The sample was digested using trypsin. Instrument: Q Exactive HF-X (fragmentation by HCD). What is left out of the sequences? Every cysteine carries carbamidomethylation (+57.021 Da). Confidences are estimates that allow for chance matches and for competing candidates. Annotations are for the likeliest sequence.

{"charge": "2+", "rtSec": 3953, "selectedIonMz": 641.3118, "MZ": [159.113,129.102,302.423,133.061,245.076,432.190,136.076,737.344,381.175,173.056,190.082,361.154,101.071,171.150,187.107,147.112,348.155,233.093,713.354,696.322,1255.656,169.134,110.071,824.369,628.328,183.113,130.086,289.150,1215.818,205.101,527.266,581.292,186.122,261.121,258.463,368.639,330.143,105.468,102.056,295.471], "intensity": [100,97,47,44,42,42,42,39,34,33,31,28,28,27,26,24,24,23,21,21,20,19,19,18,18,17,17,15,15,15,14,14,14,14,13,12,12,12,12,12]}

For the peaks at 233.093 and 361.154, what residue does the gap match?
The peaks are 128.061 apart, matching glutamine (Q) with residue mass 128.059.

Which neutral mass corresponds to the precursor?
1280.609 Da, from (m/z − 1.00728) × 2.

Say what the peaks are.
101.071 [Imm-Q], 133.061 [y1], 136.076 [Imm-Y], 173.056 [y2-NH3], 190.082 [y2], 205.101 [a2], 233.093 [b2], 289.150 [y3], 330.143 [PYS-H2O internal], 348.155 [PYS internal], 361.154 [b3], 432.190 [b4], 527.266 [b5-H2O], 737.344 [y7]

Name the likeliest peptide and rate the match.
* TMQALPYSTVGN	99%